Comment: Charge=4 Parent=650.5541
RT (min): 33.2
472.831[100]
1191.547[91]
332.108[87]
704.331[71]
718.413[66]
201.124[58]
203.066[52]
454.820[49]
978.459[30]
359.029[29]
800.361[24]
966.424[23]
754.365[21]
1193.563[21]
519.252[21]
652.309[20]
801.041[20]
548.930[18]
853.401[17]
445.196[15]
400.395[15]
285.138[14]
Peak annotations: 201.124 is b2, 203.066 is internal SD, 332.108 is internal SDE, 445.196 is y4-NH3, 519.252 is y5, 548.930 is y15(3+), 652.309 is y17(3+), 704.331 is y7, 754.365 is y14(2+), 800.361 is y21(3+), 966.424 is y9, 1191.547 is y11
Match: TVSDEIYFHSTKPQFDGQGSAER [very likely]
PTMs: none; Molecular formula: C113H167N31O40; Matched intensity: 58%; Backbone bonds with an ion: 8 of 22; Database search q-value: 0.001; Species: Saccharomyces cerevisiae; Observed mass: 2598.187 Da

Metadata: The sample analysed here came from Saccharomyces cerevisiae. Recorded for this sample: strain: BY4741; material: cells; genotype: ARD1-protein A tagged; treatment: bait Ard1p (NatA); extract: IgG affinity purification of translating ribosomes (sel-TRAP). The peptides result from digestion with trypsin. Recorded with HCD fragmentation (instrument: Q Exactive).